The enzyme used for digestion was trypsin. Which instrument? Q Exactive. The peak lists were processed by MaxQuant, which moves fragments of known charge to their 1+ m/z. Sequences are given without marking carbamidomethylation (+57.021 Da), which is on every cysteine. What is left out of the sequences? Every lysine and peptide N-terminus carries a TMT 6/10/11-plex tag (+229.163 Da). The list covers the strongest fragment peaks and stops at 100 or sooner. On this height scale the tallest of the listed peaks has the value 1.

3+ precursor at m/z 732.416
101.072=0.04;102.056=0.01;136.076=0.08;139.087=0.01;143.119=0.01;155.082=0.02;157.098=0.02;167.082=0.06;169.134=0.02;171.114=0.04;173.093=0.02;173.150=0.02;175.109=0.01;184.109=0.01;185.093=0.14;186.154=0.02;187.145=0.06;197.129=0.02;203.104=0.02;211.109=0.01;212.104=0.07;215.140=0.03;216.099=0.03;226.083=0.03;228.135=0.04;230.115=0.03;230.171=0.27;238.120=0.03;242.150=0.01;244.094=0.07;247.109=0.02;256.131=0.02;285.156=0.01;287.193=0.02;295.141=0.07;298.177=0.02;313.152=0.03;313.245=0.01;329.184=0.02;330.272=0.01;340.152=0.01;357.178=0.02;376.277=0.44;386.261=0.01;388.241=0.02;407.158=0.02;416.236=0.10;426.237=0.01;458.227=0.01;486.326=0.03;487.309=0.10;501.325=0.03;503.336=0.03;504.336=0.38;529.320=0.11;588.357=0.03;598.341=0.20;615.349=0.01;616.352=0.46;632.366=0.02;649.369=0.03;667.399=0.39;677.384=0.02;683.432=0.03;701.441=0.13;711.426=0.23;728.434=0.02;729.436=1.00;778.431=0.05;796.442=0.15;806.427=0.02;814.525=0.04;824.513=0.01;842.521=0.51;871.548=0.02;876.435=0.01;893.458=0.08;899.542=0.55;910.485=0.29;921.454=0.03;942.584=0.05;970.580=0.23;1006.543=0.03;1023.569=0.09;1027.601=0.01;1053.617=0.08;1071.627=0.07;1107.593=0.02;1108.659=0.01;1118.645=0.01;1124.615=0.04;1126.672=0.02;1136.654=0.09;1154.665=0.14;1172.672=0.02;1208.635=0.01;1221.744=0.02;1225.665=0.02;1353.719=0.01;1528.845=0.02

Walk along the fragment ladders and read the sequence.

Taking the precursor at m/z 732.416 with its charge of 3+, we get a neutral mass of 2194.226 Da.

Take water plus a proton (19.018) as the start and read the y series from the C-terminus:
y1 376.277: +357.259 = K(+229.16)
y2 504.336: +128.059 = Q
y3 667.399: +163.063 = Y
y4 796.442: +129.043 = E
y5 910.485: +114.043 = N
y6 1023.569: +113.084 = L/I
y7 1124.615: +101.046 = T
y8 1225.665: +101.050 = T
y ion 1353.719: +128.054 = maybe Q, or A + G; order not shown
Whole peptide (MH+) minus the last y ion: 841.51 = residues left unassigned

Reading from the N-terminal end, the b series starts at a proton (1.007):
b1 287.193: +286.186 = G with the terminal +229.16
b2 416.236: +129.043 = E
b3 529.320: +113.084 = L/I
b4 616.352: +87.032 = S
b5 729.436: +113.084 = L/I
b6 842.521: +113.085 = L/I
b7 899.542: +57.021 = G
b8 970.580: +71.038 = A
b9 1071.627: +101.047 = T
b10 1172.672: +101.045 = T
b ion 1528.845: +356.173 = residues left unassigned
Beyond the last b ion, up to the whole peptide (MH+, less water): 648.38 = residues left unassigned

The peptide GELSLIGATTLNEYQK is the match, with a theoretical mass of 2194.225 Da. The steps do not tell L from I, so the letters chosen there are not shown by the ladders.

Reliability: very high, 99%
Ion assignments: 729.436 b5, 899.542 b7, 842.521 b6, 616.352 b4, 376.277 y1, 667.399 y3, 504.336 y2, 910.485 y5, 230.171 cleaved tag, 711.426 b5-H2O, 970.580 b8, 598.341 b4-H2O, 796.442 y4, 1154.665 b10-H2O, 185.093 TT-H2O internal, 701.441 a5, 529.320 b3, 487.309 y2-NH3, 416.236 b2, 1023.569 y6, 136.076 Y immonium, 893.458 y5-NH3, 1053.617 b9-H2O, 212.104 GAT-H2O internal, 244.094 NE internal, 1071.627 b9, 187.145 TL-CO internal, 778.431 y4-H2O, 942.584 a8, 228.135 LN internal, 1124.615 y7, 171.114 IG internal, 814.525 a6, 101.072 Q immonium, 588.357 a4, 226.083 NE-H2O internal, 1006.543 y6-NH3, 216.099 NE-CO internal, 215.140 TL internal, 486.326 y2-H2O, 230.115 GAT internal, 501.325 a3, 357.178 LNE internal, 388.241 a2, 1225.665 y8, 203.104 TT internal, 1528.845 b13, 407.158 NEY internal, 329.184 TLN internal, 1107.593 y7-NH3, 173.093 AT internal, 197.129 TL-H2O internal, 1172.672 b10, 287.193 b1, 871.548 a7, 155.082 AT-H2O internal, 102.056 E immonium, 458.227 TLNE internal, 242.150 IGA internal, 175.109 TT-CO internal, 1353.719 y10, 1208.635 y8-NH3, 143.119 IG-CO internal, 824.513 b6-H2O